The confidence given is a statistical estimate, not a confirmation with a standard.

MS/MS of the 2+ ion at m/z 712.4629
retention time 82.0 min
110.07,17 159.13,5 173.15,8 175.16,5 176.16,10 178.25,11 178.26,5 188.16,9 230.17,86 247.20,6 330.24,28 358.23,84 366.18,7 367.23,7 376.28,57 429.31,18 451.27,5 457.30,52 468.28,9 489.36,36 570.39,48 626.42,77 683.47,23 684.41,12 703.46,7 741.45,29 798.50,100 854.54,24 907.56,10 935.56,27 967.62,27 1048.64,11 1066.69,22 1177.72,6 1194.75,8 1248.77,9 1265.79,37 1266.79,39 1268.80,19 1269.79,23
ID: (+229.16)-QVLLDHLK(+229.16)
Match confidence: 99%
Molecular formula: C60[13C]8H116N14[15N]2O16 | Precursor error: +10.4 ppm | Intensity explained: 78% | Backbone bonds with an ion: 7 of 7 | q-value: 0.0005 | Protein's organism: Desulfitobacterium hafniense | Order not fixed by the main ion series: none
Fragment annotation: imm. H 110.07; whole tag 230.17; a1 330.24; b1 358.23; int LDH 366.18; y1 376.28; a2 429.31; b2 457.30; b6²⁺ 468.28; y2 489.36; b3 570.39; y3 626.42; b4 683.47; p-H2O²⁺ 703.46; y4 741.45; b5 798.50; y5 854.54; a6 907.56; b6 935.56; y6 967.62; b7 1048.64; y7 1066.69

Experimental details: The sample under study is from Desulfitobacterium hafniense DCB-2. Recorded for this sample: strain: DCB-2; material: cells; extract: OFF-Gel peptide fraction; fraction: 09. Digested with trypsin. Fragmentation: HCD; instrument: Orbitrap Fusion Lumos.